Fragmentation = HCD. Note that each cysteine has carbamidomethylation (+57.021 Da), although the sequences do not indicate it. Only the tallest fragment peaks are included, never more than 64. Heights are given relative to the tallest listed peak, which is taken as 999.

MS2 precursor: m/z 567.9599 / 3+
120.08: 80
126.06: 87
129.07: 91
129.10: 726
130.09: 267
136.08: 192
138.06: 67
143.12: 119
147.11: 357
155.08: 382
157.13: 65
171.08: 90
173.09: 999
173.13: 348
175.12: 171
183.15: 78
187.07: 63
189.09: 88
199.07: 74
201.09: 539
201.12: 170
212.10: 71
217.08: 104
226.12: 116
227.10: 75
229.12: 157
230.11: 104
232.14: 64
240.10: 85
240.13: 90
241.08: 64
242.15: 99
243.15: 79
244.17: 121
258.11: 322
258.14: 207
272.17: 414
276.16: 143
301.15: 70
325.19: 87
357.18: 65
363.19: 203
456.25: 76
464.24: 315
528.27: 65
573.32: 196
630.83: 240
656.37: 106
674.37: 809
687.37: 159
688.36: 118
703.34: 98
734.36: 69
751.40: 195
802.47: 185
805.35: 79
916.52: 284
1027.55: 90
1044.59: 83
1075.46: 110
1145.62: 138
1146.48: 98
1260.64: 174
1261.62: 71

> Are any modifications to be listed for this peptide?
No reportable modification.

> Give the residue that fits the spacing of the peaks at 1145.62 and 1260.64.
The separation is 115.02, consistent with aspartate (D) at residue mass 115.03.

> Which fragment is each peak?
129.07: int. GA; 129.10: y1-H2O; 130.09: y1-NH3; 147.11: y1; 171.08: int. TS-H2O; 173.09: a2; 187.07: int. EG; 189.09: int. TS; 199.07: int. DT-H2O; 201.09: b2; 201.12: int. ID-CO; 217.08: int. DT; 229.12: int. ID; 230.11: a3; 240.10: b3-H2O; 242.15: int. GAI; 243.15: int. NK; 258.11: b3; 258.14: y2-H2O; 276.16: y2; 357.18: int. GAID; 363.19: y3; 464.24: y4; 528.27: int. PITSE; 573.32: y10++; 630.83: y11++; 656.37: y6-H2O; 674.37: y6; 687.37: y12++; 751.40: y14++; 802.47: y7; 916.52: y8; 1027.55: y9-NH3; 1145.62: y10; 1260.64: y11

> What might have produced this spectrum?
AEGAIDTQNKPITSEK
Conf.: near certain

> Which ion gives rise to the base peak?
m/z 173.09 is a2: the first 2 residues (AE), charge 1+, minus CO.

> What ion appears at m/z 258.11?
The signal at m/z 258.11 is annotated b3: the first 3 residues (AEG), charge 1+.

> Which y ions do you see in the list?
y1, y2, y3, y4, y6, y7, y8, y10, y11, y12 and y14.

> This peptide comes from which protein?
ATP-dependent 6-phosphofructokinase, platelet type (PFKP, Q01813), residues 272 to 287.